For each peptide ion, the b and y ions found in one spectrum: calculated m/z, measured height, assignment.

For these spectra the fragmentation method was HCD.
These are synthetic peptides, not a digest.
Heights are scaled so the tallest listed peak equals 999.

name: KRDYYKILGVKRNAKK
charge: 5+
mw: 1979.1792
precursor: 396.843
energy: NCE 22
x: [143.105, 147.113, 200.619, 275.208, 300.863, 323.184, 338.557, 360.878, 372.746, 376.252, 400.230, 418.950, 422.280, 427.730, 450.791, 473.305, 484.272, 507.333, 527.659, 563.875, 566.002, 569.324, 726.357]
intensity: [20, 290, 300, 30, 70, 60, 140, 150, 170, 160, 220, 190, 50, 350, 999, 140, 190, 450, 370, 130, 50, 60, 80]
label: ["b2^2+", "y1", "b3^2+", "y2", "y8^3+", "b7^3+", "y9^3+", "b8^3+", "y6^2+", "y10^3+", "b3", "y11^3+", "y7^2+", "b6^2+", "y8^2+", "y12^3+", "b7^2+", "y9^2+", "y13^3+", "y10^2+", "y14^3+", "b9^2+", "b5"]

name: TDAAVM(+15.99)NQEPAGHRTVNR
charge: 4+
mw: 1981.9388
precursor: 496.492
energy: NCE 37
x: [175.119, 217.082, 288.119, 289.162, 336.521, 359.156, 391.723, 420.233, 455.752, 458.225, 489.278, 504.278, 568.800, 605.260, 632.829, 689.850, 763.368]
intensity: [100, 190, 140, 20, 30, 120, 20, 60, 90, 80, 50, 999, 190, 20, 80, 140, 30]
label: ["y1", "b2", "b3", "y2", "y9^3+", "b4", "y6^2+", "y7^2+", "y8^2+", "b5", "y4", "y9^2+", "y10^2+", "b6", "y11^2+", "y12^2+", "y13^2+"]

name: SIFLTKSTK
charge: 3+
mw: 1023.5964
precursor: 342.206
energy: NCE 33
x: [147.113, 201.123, 248.160, 282.671, 335.193, 339.213, 348.192, 412.747, 463.287, 564.335, 677.419, 824.488]
intensity: [280, 270, 220, 40, 759, 70, 10, 60, 280, 999, 410, 60]
label: ["y1", "b2", "y2", "y5^2+", "y3", "y6^2+", "b3", "y7^2+", "y4", "y5", "y6", "y7"]

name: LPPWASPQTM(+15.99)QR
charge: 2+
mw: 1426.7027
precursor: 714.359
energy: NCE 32
x: [175.119, 211.144, 303.178, 308.197, 432.206, 494.276, 551.261, 560.764, 565.313, 609.290, 652.345, 657.817, 776.372, 863.404, 934.441, 1120.520, 1217.573]
intensity: [60, 200, 20, 40, 10, 20, 10, 10, 30, 170, 10, 999, 170, 170, 160, 80, 440]
label: ["y1", "b2", "y2", "b3", "y7^2+", "b4", "y4", "y9^2+", "b5", "y10^2+", "b6", "y11^2+", "y6", "y7", "y8", "y9", "y10"]

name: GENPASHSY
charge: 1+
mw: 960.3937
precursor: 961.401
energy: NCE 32
x: [301.114, 398.167, 406.172, 469.204, 493.204, 556.236, 564.241, 661.294, 693.295, 775.337, 780.327]
intensity: [260, 190, 999, 110, 569, 110, 110, 939, 480, 230, 320]
label: ["b3", "b4", "y3", "b5", "y4", "b6", "y5", "y6", "b7", "y7", "b8"]

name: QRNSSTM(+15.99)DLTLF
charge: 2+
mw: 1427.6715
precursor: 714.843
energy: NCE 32
x: [166.086, 279.170, 285.167, 337.664, 380.218, 399.210, 411.182, 468.696, 486.242, 525.238, 573.274, 575.761, 632.304, 674.322, 821.357, 936.384, 1049.468, 1150.516, 1263.600]
intensity: [280, 400, 80, 20, 20, 50, 40, 829, 140, 90, 170, 270, 30, 250, 280, 999, 270, 360, 40]
label: ["y1", "y2", "b2", "b6^2+", "y3", "b3", "b7^2+", "b8^2+", "b4", "b9^2+", "b5", "b10^2+", "b11^2+", "b6", "b7", "b8", "b9", "b10", "b11"]

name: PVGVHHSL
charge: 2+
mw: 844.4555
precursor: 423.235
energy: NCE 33
x: [110.071, 132.102, 197.128, 219.134, 247.130, 254.150, 314.172, 325.174, 353.218, 356.193, 357.688, 490.277, 493.252, 649.342, 748.410]
intensity: [999, 160, 280, 150, 90, 180, 60, 40, 70, 589, 110, 250, 260, 509, 310]
label: ["H immonium", "y1", "b2", "y2", "y4^2+", "b3", "b6^2+", "y6^2+", "b4", "y3", "b7^2+", "b5", "y4", "y6", "y7"]

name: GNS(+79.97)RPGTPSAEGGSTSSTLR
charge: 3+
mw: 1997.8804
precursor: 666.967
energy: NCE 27
x: [175.119, 288.203, 332.685, 375.650, 376.201, 389.251, 424.177, 433.222, 467.693, 476.283, 495.171, 497.744, 503.211, 533.262, 563.315, 567.732, 596.243, 624.754, 625.305, 664.362, 668.270, 675.828, 750.293, 751.394, 752.866, 808.416, 830.916, 865.437, 914.415, 934.378, 994.480, 1005.415, 1065.517, 1134.458, 1152.549, 1191.479, 1249.602]
intensity: [40, 20, 20, 20, 20, 20, 30, 30, 70, 130, 70, 50, 130, 40, 290, 170, 120, 50, 480, 310, 70, 20, 250, 210, 70, 360, 20, 999, 30, 50, 280, 130, 100, 70, 50, 20, 20]
label: ["y1", "y2", "y6^2+", "b7^2+", "y7^2+", "y3", "b8^2+", "y9^2+", "b9^2+", "y4", "b4", "y10^2+", "b10^2+", "y11^2+", "y5", "b11^2+", "b12^2+", "b13^2+", "y13^2+", "y6", "b14^2+", "y14^2+", "b7", "y7", "y16^2+", "y8", "y17^2+", "y9", "y18^2+", "b9", "y10", "b10", "y11", "b11", "y12", "b12", "y13"]

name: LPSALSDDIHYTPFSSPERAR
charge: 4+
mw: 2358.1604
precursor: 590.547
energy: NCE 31
x: [175.119, 201.632, 211.144, 246.156, 298.176, 314.680, 369.213, 401.712, 402.257, 475.246, 482.297, 483.241, 520.935, 523.773, 525.267, 559.278, 574.296, 597.620, 606.798, 626.631, 628.353, 655.828, 657.322, 664.325, 684.356, 688.004, 705.344, 717.015, 724.357, 749.366, 779.383, 780.900, 799.383, 802.417, 838.413, 895.926, 912.467, 939.442, 995.984, 1031.503, 1046.538, 1049.526, 1075.019, 1147.585]
intensity: [70, 50, 190, 10, 40, 20, 110, 20, 10, 20, 20, 450, 350, 420, 50, 120, 410, 70, 10, 609, 30, 999, 20, 609, 20, 529, 20, 909, 579, 270, 30, 220, 110, 20, 180, 180, 30, 559, 180, 70, 30, 10, 90, 10]
label: ["y1", "y3^2+", "b2", "y2", "b3", "y5^2+", "b4", "y7^2+", "y3", "y8^2+", "b5", "y12^3+", "y13^3+", "y9^2+", "b10^2+", "y14^3+", "y10^2+", "y15^3+", "b11^2+", "y16^3+", "y5", "y11^2+", "b12^2+", "y17^3+", "b7", "y18^3+", "b19^3+", "y19^3+", "y12^2+", "y20^3+", "b14^2+", "y13^2+", "b8", "y7", "y14^2+", "y15^2+", "b9", "y16^2+", "y17^2+", "y18^2+", "y9", "b10", "y19^2+", "y10"]

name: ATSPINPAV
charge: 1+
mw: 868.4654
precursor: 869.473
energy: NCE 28
x: [189.123, 260.124, 286.176, 357.177, 400.219, 470.261, 584.304, 610.356, 681.357, 697.388, 752.394]
intensity: [40, 30, 679, 100, 859, 260, 809, 999, 120, 330, 200]
label: ["y2", "b3", "y3", "b4", "y4", "b5", "b6", "y6", "b7", "y7", "b8"]

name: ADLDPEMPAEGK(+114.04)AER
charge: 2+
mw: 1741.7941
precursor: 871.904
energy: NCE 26
x: [175.119, 187.071, 300.155, 375.199, 415.182, 486.249, 512.235, 551.769, 617.337, 641.278, 664.817, 674.358, 722.330, 772.318, 778.872, 803.401, 874.438, 971.490, 1069.451, 1102.531, 1231.574, 1328.626, 1443.653]
intensity: [20, 60, 50, 30, 160, 40, 30, 70, 10, 90, 879, 90, 90, 250, 50, 40, 40, 999, 20, 180, 60, 370, 40]
label: ["y1", "b2", "b3", "y3", "b4", "y8^2+", "b5", "y9^2+", "y4", "b6", "y11^2+", "y5", "y12^2+", "b7", "y13^2+", "y6", "y7", "y8", "b10", "y9", "y10", "y11", "y12"]

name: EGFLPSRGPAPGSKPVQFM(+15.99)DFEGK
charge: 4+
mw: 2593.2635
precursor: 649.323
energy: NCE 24
x: [187.071, 204.134, 334.140, 447.224, 528.257, 607.282, 684.339, 716.690, 743.356, 754.384, 754.705, 791.882, 803.407, 822.414, 1213.556]
intensity: [26, 26, 77, 13, 77, 13, 26, 999, 13, 102, 128, 128, 26, 13, 13]
label: ["b2", "y2", "b3", "b4", "y14^3+", "y10^2+", "y19^3+", "y20^3+", "y13^2+", "y21^3+", "b21^3+", "y14^2+", "y22^3+", "y23^3+", "y10"]